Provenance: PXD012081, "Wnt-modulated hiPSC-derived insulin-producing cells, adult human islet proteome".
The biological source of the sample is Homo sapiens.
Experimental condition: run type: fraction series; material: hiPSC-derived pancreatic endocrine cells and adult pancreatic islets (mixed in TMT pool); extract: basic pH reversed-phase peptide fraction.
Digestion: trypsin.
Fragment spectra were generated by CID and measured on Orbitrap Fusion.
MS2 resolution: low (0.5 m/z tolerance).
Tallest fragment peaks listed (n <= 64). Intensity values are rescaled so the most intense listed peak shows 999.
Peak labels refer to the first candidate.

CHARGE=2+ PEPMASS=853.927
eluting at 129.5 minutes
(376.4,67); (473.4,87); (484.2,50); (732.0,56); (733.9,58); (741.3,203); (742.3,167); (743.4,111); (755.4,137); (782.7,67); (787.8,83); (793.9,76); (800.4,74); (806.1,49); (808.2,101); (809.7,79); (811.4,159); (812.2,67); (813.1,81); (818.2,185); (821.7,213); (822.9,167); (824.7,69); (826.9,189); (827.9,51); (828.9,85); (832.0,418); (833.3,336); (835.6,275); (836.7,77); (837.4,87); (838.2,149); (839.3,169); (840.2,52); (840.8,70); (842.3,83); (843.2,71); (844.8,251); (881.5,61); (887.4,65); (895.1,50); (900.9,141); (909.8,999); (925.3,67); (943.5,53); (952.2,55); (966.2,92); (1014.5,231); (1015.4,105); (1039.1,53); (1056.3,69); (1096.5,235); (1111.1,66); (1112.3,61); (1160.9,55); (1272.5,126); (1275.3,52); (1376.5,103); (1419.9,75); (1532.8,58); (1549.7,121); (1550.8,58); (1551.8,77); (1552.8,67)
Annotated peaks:
m/z 839.3: y(7)
m/z 1376.5: y(11)
m/z 755.4: b(4)
m/z 925.3: b(6) +LG
m/z 1056.3: b(7) +M
m/z 1272.5: b(9) +SE
m/z 1532.8: b(11) +FL
m/z 844.8: precursor-18^2
m/z 840.2: y(7) 13C
Top hit: [TMT6plex]-TTYC[Carbamidomethyl]LGMSEFLR - probable
PTMs: a TMT 6/10/11-plex tag on the N-terminus and carbamidomethylation on C4
Chemical formula: C72[13C]4H120N17[15N]O22S2
Matched intensity: 13%
Cleavages seen: 7 of 11
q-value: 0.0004
Protein match: GPN-loop GTPase 2 (GPN2, Q9H9Y4)
Position in protein: 23-34
Taxon: Homo sapiens
Measured neutral mass: 1705.839 Da